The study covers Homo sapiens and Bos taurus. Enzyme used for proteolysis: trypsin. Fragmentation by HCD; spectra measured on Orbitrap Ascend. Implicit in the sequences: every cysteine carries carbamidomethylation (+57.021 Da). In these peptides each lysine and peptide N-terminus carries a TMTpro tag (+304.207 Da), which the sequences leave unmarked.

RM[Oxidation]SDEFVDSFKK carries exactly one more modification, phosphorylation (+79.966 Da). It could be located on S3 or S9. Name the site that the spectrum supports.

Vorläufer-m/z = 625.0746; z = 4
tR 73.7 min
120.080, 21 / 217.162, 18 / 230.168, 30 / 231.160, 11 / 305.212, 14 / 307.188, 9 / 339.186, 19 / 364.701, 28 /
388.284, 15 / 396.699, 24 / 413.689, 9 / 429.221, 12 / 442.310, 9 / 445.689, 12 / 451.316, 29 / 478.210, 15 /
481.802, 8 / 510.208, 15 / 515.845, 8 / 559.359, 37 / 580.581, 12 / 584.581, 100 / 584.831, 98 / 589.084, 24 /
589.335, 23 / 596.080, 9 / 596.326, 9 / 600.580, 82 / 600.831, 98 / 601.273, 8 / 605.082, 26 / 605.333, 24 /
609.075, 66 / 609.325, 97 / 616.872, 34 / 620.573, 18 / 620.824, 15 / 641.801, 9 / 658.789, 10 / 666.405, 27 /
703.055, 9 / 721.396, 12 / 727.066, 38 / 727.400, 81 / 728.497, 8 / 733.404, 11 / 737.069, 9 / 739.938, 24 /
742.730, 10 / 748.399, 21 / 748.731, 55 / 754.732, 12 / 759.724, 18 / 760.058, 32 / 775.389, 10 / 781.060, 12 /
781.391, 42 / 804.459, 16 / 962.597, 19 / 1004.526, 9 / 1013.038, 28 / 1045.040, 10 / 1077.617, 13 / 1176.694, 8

The ions y4++ at 559.359, y5++ at 616.872 and y6++ at 666.405 fit S3 and not S9. The answer is S3, corresponding to RM[Oxidation]S[Phospho]DEFVDSFKK.

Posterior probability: 0.99
Identified fragments: [(120.080, "immonium F"), (231.160, "b1++"), (305.212, "tag ion"), (339.186, "b3-H3PO4++"), (396.699, "b4-H3PO4++"), (442.310, "y2++"), (445.689, "b4++"), (451.316, "y1"), (510.208, "b5++"), (515.845, "y3++"), (559.359, "y4++"), (600.580, "precursor-H3PO4++++"), (600.831, "precursor-H3PO4++++ M+1"), (609.075, "precursor-CH4SO++++"), (609.325, "precursor-CH4SO++++ M+1"), (616.872, "y5++"), (620.573, "precursor-H2O++++"), (620.824, "precursor-H2O++++ M+1"), (641.801, "b8-H3PO4++"), (666.405, "y6++"), (739.938, "y7++"), (804.459, "y8++")]